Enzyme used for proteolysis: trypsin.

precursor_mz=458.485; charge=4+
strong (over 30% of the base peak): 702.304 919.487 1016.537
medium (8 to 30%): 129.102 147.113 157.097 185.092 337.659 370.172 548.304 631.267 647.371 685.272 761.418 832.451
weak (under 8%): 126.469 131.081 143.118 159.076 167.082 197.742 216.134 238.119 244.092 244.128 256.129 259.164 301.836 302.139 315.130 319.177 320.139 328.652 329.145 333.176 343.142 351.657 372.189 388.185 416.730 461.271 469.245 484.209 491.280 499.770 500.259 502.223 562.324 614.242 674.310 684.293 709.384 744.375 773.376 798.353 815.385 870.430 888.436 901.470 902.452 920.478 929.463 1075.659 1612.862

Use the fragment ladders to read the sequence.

A neutral mass of 1829.911 Da follows from the precursor at m/z 458.485 with charge 4+.

y series, reading in from the C-terminus, initial value water plus a proton (19.018):
y1 147.113: +128.095 = K
y(n) 333.176: +186.063 = a gap, perhaps W, or A + D, or E + G
y(n) 461.271: +128.095 = K
y(n) 548.304: +87.033 = S
y(n) 647.371: +99.067 = V
y(n) 761.418: +114.047 = N
y(n) 832.451: +71.033 = A
y(n) 919.487: +87.036 = S
y(n) 1016.537: +97.050 = P
MH+ - last y ion: 814.38 = an unresolved gap

b ladder, starting at 1.007 for a proton, read from the N-terminus:
b(n) 388.185: +387.178 = an unresolved gap
b(n) 502.223: +114.038 = N
b(n) 631.267: +129.044 = E
b(n) 702.304: +71.037 = A
b(n) 815.385: +113.081 = L/I

Reading, N- to C-terminus: (387.178 Da)NEALPSANVSK(186.063 Da)K (unresolved stretches are given as masses). Mass does not tell L from I, so L stands for either.

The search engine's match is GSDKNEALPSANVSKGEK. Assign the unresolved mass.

387.178: GSDK, 387.175 by calculation
186.063: GE, 186.064 by calculation
Peptide mass: 1829.912 Da (calculated).

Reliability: confident, 99%
Peaks accounted for: 147.113 [y1] | 333.176 [y3] | 461.271 [y4] | 548.304 [y5] | 647.371 [y6] | 761.418 [y7] | 832.451 [y8] | 416.730 [y8++] | 919.487 [y9] | 1016.537 [y10] | 388.185 [b4] | 502.223 [b5] | 631.267 [b6] | 702.304 [b7] | 351.657 [b7++] | 815.385 [b8] | 500.259 [b15+++] | 129.102 [y1-H2O] | 901.470 [y9-H2O] | 902.452 [y9-NH3] | 499.770 [y10-H2O++] | 370.172 [b4-H2O] | 484.209 [b5-H2O] | 614.242 [b6-NH3] | 684.293 [b7-H2O] | 685.272 [b7-NH3] | 343.142 [b7-NH3++] | 798.353 [b8-NH3] | 674.310 [a7] | 131.081 [internal-SA-CO] | 157.097 [internal-PS-CO] | 159.076 [internal-SA] | 167.082 [internal-PS-H2O] | 185.092 [internal-PS] | 216.134 [internal-SK] | 238.119 [internal-PSA-H2O] | 244.092 [internal-NE] | 244.128 [internal-DK] | 256.129 [internal-PSA] | 315.130 [internal-NEA] | 372.189 [internal-KNE]